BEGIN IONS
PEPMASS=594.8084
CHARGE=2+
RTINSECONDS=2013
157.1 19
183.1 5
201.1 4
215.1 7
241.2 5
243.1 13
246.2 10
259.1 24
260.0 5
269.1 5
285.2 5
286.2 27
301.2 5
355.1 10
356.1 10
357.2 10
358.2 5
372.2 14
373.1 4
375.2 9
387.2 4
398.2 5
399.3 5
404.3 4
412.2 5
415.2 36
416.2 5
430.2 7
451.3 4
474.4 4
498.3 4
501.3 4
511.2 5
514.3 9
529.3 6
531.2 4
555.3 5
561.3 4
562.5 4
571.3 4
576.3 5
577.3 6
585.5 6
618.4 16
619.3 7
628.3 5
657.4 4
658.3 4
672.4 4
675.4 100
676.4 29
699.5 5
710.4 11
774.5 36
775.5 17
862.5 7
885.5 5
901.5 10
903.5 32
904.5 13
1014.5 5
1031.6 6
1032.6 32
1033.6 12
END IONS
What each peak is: 246.2 -> y2 +VK; 375.2 -> y3 +E; 474.4 -> y4 +V; 561.3 -> y5 +S; 618.4 -> y6 +G; 675.4 -> y7 +G; 774.5 -> y8 +V; 903.5 -> y9 +E; 1032.6 -> y10 +E; 157.1 -> b1 +(+43.01)-I; 286.2 -> b2 +E; 415.2 -> b3 +E; 514.3 -> b4 +V; 571.3 -> b5 +G; 628.3 -> b6 +G; 657.4 -> y7-18; 658.3 -> y7-17; 885.5 -> y9-18; 387.2 -> a3; 416.2 -> b3 13C; 619.3 -> y6 13C; 676.4 -> y7 13C; 775.5 -> y8 13C; 904.5 -> y9 13C; 1033.6 -> y10 13C
Suggested sequence: (+43.01)-IEEVGGSVEVK, probability 0.90
Elemental formula: C50H85N13O20
Precursor error: -1.0 ppm
Precursor neutral mass: 1187.602 Da

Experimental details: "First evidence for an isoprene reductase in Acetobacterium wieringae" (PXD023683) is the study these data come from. Digestion protease: trypsin. The mass spectrometer used was Orbitrap Fusion Lumos, with HCD as the fragmentation method. Fragment tolerance: 0.5 m/z.